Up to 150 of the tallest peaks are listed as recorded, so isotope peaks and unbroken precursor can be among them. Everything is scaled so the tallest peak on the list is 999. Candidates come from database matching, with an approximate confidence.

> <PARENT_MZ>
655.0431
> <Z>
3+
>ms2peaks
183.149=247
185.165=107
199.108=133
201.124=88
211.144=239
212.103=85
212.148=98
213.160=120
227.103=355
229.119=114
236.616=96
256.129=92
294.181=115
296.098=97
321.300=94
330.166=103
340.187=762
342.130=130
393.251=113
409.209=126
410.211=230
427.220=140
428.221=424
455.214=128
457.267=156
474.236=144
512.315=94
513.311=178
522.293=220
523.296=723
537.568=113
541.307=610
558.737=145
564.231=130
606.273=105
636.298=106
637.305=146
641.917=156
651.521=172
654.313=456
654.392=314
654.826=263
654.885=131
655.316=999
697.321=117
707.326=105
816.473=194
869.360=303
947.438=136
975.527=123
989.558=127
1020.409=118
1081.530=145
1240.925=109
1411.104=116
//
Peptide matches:
1. IPLALKDVSYLVEEVFK, probability 90%
Molecular formula: C94H151N19O26; Theoretical neutral mass: 1962.1078 Da; Matched intensity: 8%; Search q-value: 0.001; Protein match: tRNA threonylcarbamoyladenosine dehydratase 2 (TCD2, P36101); Position in protein: 355-371; Order not fixed by the main ion series: I1-P2, L3-E13, F16-K17
Labelled peaks: 183.15 -> a2, 211.14 -> b2, 522.29 -> y4, 294.18 -> y2, 393.25 -> y3

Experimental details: The sample was obtained from Saccharomyces cerevisiae. The sample: material: affinity pull-down eluate. The protease here was trypsin. These spectra were measured on Orbitrap Fusion Lumos. Fragment m/z values are singly charged equivalents where a charge could be assigned, and as recorded otherwise.